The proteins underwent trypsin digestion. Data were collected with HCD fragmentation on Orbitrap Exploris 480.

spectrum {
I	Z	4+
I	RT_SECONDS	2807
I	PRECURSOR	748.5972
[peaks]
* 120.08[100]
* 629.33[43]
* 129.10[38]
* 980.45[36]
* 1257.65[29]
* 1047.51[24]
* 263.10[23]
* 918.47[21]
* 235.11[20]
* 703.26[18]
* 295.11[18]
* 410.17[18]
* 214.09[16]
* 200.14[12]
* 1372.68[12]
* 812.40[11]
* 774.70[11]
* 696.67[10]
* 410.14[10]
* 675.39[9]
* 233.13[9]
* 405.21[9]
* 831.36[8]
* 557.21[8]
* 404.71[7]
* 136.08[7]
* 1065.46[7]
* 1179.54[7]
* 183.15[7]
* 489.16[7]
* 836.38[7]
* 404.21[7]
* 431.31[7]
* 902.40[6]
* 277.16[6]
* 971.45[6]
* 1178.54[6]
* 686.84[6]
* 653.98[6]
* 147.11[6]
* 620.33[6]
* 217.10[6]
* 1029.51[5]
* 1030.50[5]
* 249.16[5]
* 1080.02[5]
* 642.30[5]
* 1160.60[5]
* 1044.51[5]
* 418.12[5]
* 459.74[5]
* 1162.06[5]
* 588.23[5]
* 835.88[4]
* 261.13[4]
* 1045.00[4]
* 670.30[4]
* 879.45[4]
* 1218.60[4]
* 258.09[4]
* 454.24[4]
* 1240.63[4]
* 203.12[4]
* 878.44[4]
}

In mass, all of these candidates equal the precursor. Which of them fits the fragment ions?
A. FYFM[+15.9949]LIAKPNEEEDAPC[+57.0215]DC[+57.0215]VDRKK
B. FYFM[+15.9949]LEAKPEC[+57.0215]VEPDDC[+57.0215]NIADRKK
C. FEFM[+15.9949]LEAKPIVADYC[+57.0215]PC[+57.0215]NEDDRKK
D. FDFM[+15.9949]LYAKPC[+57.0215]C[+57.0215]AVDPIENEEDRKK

FDFM[+15.9949]LYAKPC[+57.0215]C[+57.0215]AVDPIENEEDRKK, listed as D. Count of matched b and y ions: 2 for A, 2 for B, 2 for C and 22 for D.

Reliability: near certain, 99%
Fragment annotation: 120.08 immonium F, 629.33 y10++, 129.10 y1-H2O, 980.45 y16++, 1257.65 y10, 1047.51 y8, 263.10 b2, 918.47 y7, 235.11 a2, 703.26 internal-PC[+57.0215]C[+57.0215]AVD, 295.11 internal-FM[+15.9949], 410.17 b3, 200.14 internal-AK, 1372.68 y11, 812.40 y20+++, 774.70 y19+++, 696.67 y17+++, 410.14 internal-DFM[+15.9949], 675.39 y5, 233.13 internal-M[+15.9949]L-CO, 557.21 b4, 136.08 immonium Y, 489.16 internal-PC[+57.0215]C[+57.0215]A, 431.31 y3, 277.16 internal-LY, 971.45 y16-H2O++, 686.84 y11++, 653.98 y16+++, 147.11 y1, 620.33 y10-H2O++, 1029.51 y8-H2O, 1030.50 y8-NH3, 249.16 internal-LY-CO, 1080.02 y18++, 642.30 a5, 1160.60 y9, 1044.51 y17++, 418.12 internal-PC[+57.0215]C[+57.0215], 459.74 y7++, 588.23 internal-PC[+57.0215]C[+57.0215]AV, 261.13 internal-M[+15.9949]L, 670.30 b5, 258.09 internal-PC[+57.0215], 1240.63 y10-NH3